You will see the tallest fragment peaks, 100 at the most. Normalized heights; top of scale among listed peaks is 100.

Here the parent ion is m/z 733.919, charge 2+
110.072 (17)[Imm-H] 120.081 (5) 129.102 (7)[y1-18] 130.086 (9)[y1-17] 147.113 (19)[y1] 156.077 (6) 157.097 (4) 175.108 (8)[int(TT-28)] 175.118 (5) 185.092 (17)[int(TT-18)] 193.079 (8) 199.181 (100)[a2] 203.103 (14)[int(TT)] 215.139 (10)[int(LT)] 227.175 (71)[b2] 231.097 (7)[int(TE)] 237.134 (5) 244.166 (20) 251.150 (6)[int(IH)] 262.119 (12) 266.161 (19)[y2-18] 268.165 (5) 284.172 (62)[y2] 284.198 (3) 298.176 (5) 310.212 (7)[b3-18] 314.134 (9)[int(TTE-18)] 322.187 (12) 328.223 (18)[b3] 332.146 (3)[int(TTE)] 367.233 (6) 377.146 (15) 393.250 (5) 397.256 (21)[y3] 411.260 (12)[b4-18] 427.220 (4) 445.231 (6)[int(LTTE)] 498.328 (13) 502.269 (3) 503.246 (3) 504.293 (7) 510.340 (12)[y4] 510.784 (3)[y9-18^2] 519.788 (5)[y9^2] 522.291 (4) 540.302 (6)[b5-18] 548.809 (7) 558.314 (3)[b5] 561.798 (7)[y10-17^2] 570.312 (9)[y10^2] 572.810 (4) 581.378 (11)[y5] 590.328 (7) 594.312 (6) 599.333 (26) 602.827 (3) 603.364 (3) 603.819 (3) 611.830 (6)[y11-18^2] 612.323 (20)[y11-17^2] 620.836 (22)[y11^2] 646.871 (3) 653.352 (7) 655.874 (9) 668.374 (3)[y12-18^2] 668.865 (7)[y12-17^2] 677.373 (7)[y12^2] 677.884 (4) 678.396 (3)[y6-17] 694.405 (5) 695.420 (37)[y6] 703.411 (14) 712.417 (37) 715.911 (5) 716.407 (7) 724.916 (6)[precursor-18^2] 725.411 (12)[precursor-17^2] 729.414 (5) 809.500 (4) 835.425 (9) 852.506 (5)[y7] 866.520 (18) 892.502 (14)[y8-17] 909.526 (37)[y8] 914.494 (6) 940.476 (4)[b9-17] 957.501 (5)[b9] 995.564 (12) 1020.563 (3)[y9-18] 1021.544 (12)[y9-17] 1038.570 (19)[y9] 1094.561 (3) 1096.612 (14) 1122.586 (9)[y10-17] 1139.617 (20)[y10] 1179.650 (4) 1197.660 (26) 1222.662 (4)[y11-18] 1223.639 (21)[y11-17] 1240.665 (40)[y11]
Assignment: ILTTEGR(+0.98)NALIHK (70%) or ILTTEGRN(+0.98)ALIHK (25%)
Localization is not certain.
Source protein: ATP-dependent RNA helicase A (DHX9, Q08211)
Organism: Homo sapiens
Neutral mass: 1465.823 Da

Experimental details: Source species: Homo sapiens. Conditions of this sample: material: saliva; clinical group: healthy; fraction: 2. Digestion of the proteins employed trypsin. MS/MS fragmentation: HCD.